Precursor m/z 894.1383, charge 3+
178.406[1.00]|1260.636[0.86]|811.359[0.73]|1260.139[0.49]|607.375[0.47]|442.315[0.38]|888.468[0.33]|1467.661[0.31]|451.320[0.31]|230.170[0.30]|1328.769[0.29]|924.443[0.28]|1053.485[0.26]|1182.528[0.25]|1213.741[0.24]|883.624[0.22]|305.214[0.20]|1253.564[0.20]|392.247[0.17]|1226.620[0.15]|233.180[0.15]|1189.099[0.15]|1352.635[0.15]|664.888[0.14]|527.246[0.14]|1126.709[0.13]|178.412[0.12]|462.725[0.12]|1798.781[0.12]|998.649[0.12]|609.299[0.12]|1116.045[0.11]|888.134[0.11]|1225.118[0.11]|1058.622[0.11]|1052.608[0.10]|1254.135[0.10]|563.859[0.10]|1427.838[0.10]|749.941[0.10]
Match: [TMTpro]-SGC[Carbamidomethyl]SDLEEAVDSGADK[TMTpro]K[TMTpro]
Confidence: 0.99
Alternatives: n/a
PTMs: a TMTpro tag on the N-terminus, carbamidomethylation on C3, a TMTpro tag on K16 and a TMTpro tag on K17
Molecular formula: C93[13C]21H189N23[15N]6O41S
Backbone bonds with an ion: 13 of 16
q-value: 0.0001
Source protein: Golgi-specific brefeldin A-resistance guanine nucleotide exchange factor 1 (GBF1, Q92538)
Position in protein: 660-676
Organism: Homo sapiens
Observed mass: 2679.393 Da
Order not fixed by the main ion series: G2-C3, S4-D5, G13-A14
Labelled peaks: 305.21 -> cleaved tag, 392.25 -> b1+, 442.32 -> y2++, 451.32 -> y1+, 563.86 -> y5++, 607.38 -> y6++, 609.30 -> b3+, 664.89 -> y7++, 749.94 -> y9++, 811.36 -> b5+, 883.62 -> y2+, 888.13 -> p-H2O+++, 888.47 -> p-NH3+++, 924.44 -> b6+, 998.65 -> y3+, 1053.49 -> b7+, 1126.71 -> y5+, 1182.53 -> b8+, 1213.74 -> y6+, 1253.56 -> b9+, 1328.77 -> y7+, 1352.64 -> b10+, 1427.84 -> y8+, 1467.66 -> b11+

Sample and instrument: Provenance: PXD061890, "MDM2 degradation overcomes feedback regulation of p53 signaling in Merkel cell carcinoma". The sample material stems from Homo sapiens. Protease for the digest: trypsin. Acquisition details: instrument Orbitrap Fusion Lumos, fragmentation HCD.